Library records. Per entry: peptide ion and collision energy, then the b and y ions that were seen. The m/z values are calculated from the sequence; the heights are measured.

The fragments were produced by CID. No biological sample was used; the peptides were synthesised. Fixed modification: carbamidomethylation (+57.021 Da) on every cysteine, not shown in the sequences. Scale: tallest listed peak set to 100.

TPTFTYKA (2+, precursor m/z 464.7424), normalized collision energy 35
199.108;53.0 b(2)
218.150;9.0 y(2)
241.634;2.0 y(4)²⁺
300.155;8.0 b(3)
315.168;2.0 y(5)²⁺
365.692;11.0 y(6)²⁺
381.213;9.0 y(3)
414.219;100.0 y(7)²⁺
420.219;43.0 b(7)²⁺
447.224;53.0 b(4)
482.261;39.0 y(4)
548.271;5.0 b(5)
629.329;29.0 y(5)
711.335;20.0 b(6)
730.377;53.0 y(6)
827.430;5.0 y(7)
839.430;6.0 b(7)

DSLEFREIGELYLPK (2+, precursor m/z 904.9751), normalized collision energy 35
357.250;7.0 y(3)
445.193;1.0 b(4)
520.313;4.0 y(4)
531.297;1.0 y(9)²⁺
588.780;6.0 b(10)²⁺
609.348;1.0 y(10)²⁺
633.397;13.0 y(5)
645.322;7.0 b(11)²⁺
682.882;13.0 y(11)²⁺
726.854;5.0 b(12)²⁺
747.404;1.0 y(12)²⁺
748.362;4.0 b(6)
762.440;3.0 y(6)
783.396;2.0 b(13)²⁺
803.946;2.0 y(13)²⁺
819.461;8.0 y(7)
831.922;2.0 b(14)²⁺
847.462;81.0 y(14)²⁺
877.405;9.0 b(7)
932.545;4.0 y(8)
990.489;10.0 b(8)
1047.510;3.0 b(9)
1061.588;6.0 y(9)
1176.553;29.0 b(10)
1217.689;1.0 y(10)
1289.637;22.0 b(11)
1364.757;1.0 y(11)
1452.701;30.0 b(12)
1565.785;100.0 b(13)

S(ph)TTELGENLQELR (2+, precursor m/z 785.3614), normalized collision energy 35
269.053;2.0 b(2)
288.203;15.0 y(2)
370.101;2.0 b(3)
417.246;25.0 y(3)
479.751;1.0 y(8)²⁺
499.144;8.0 b(4)
536.293;2.0 y(9)²⁺
545.304;28.0 y(4)
600.815;1.0 y(10)²⁺
612.228;11.0 b(5)
651.338;22.0 y(11)²⁺
658.388;15.0 y(5)
669.249;4.0 b(6)
772.431;29.0 y(6)
798.292;2.0 b(7)
901.474;15.0 y(7)
912.335;5.0 b(8)
958.495;100.0 y(8)
1025.419;10.0 b(9)
1071.579;45.0 y(9)
1153.477;6.0 b(10)
1200.622;8.0 y(10)
1282.520;5.0 b(11)
1395.604;4.0 b(12)

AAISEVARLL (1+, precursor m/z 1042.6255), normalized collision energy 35
401.287;3.0 y(3)
472.324;9.0 y(4)
571.393;45.0 y(5)
642.346;7.0 b(7)
700.435;5.0 y(6)
787.467;5.0 y(7)
798.447;100.0 b(8)
900.551;6.0 y(8)
911.531;51.0 b(9)
971.588;3.0 y(9)

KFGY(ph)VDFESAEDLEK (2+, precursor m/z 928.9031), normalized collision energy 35
276.171;1.0 b(2)
389.239;8.0 y(3)
469.196;2.0 b(7)²⁺
504.266;8.0 y(4)
533.718;2.0 b(8)²⁺
576.222;6.0 b(4)
577.234;3.0 b(9)²⁺
612.752;4.0 b(10)²⁺
633.309;6.0 y(5)
675.290;13.0 b(5)
677.274;2.0 b(11)²⁺
704.346;5.0 y(6)
790.317;23.0 b(6)
791.378;25.0 y(7)
855.850;5.0 b(14)²⁺
864.856;19.0 y(14)²⁺
920.421;100.0 y(8)
937.386;3.0 b(7)
1066.428;10.0 b(8)
1067.489;31.0 y(9)
1153.460;3.0 b(9)
1182.516;18.0 y(10)
1224.497;6.0 b(10)
1281.584;13.0 y(11)
1353.540;6.0 b(11)
1468.567;9.0 b(12)
1524.614;1.0 y(12)
1581.651;16.0 b(13)
1710.693;7.0 b(14)
1728.704;6.0 y(14)

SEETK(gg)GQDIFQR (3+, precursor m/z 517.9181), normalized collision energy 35
175.119;2.0 y(1)
217.082;22.0 b(2)
225.627;2.0 y(3)²⁺
282.169;3.0 y(4)²⁺
303.178;8.0 y(2)
339.682;1.0 y(5)²⁺
345.159;1.0 b(5)²⁺
346.124;6.0 b(3)
373.669;1.0 b(6)²⁺
403.711;3.0 y(6)²⁺
432.222;14.0 y(7)²⁺
437.699;14.0 b(7)²⁺
447.172;6.0 b(4)
450.246;65.0 y(3)
495.212;18.0 b(8)²⁺
551.754;18.0 b(9)²⁺
553.291;11.0 y(8)²⁺
563.330;14.0 y(4)
603.815;23.0 y(9)²⁺
625.288;3.0 b(10)²⁺
668.336;100.0 y(10)²⁺
678.357;28.0 y(5)
689.310;12.0 b(5)
732.857;2.0 y(11)²⁺
746.332;2.0 b(6)
863.437;4.0 y(7)
874.390;2.0 b(7)
989.417;4.0 b(8)

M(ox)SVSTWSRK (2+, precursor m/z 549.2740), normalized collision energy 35
235.075;23.8 b(2)
334.143;33.3 b(3)
390.246;14.3 y(3)
432.240;14.3 y(7)²⁺
476.221;9.5 b(8)²⁺
576.325;23.8 y(4)
677.373;23.8 y(5)
764.405;100.0 y(6)
863.473;23.8 y(7)
950.505;4.8 y(8)
951.435;14.3 b(8)

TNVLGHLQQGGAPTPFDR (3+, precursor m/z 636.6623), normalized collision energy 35
216.098;4.0 b(2)
267.637;1.0 y(4)²⁺
315.166;4.0 b(3)
366.687;35.0 y(6)²⁺
368.211;1.0 b(7)²⁺
402.206;4.0 y(7)²⁺
428.250;2.0 b(4)
432.240;2.0 b(8)²⁺
437.214;2.0 y(3)
459.227;1.0 y(9)²⁺
496.270;6.0 b(9)²⁺
523.257;8.0 y(10)²⁺
524.780;7.0 b(10)²⁺
534.267;19.0 y(4)
553.291;10.0 b(11)²⁺
587.286;3.0 y(11)²⁺
588.810;95.0 b(12)²⁺
622.331;1.0 b(6)
687.860;6.0 b(14)²⁺
732.367;100.0 y(6)
735.415;1.0 b(7)
740.868;11.0 y(14)²⁺
797.410;24.0 y(15)²⁺
803.405;4.0 y(7)
846.944;22.0 y(16)²⁺
860.426;7.0 y(8)
863.473;6.0 b(8)
917.448;8.0 y(9)
991.532;2.0 b(9)
1045.506;2.0 y(10)
1048.553;2.0 b(10)
1105.575;2.0 b(11)
1176.612;21.0 b(12)

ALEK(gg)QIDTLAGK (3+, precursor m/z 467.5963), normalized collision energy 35
185.128;17.0 b(2)
204.134;2.0 y(2)
275.171;6.0 y(3)
278.658;1.0 b(4)²⁺
302.669;1.0 y(6)²⁺
314.171;4.0 b(3)
342.687;11.0 b(5)²⁺
359.211;8.0 y(7)²⁺
388.255;5.0 y(4)
399.229;20.0 b(6)²⁺
423.240;5.0 y(8)²⁺
456.743;9.0 b(7)²⁺
489.303;14.0 y(5)
507.267;3.0 b(8)²⁺
544.309;11.0 y(9)²⁺
556.309;3.0 b(4)
563.809;3.0 b(9)²⁺
604.330;43.0 y(6)
608.830;100.0 y(10)²⁺
665.372;5.0 y(11)²⁺
684.367;12.0 b(5)
717.414;12.0 y(7)
797.452;2.0 b(6)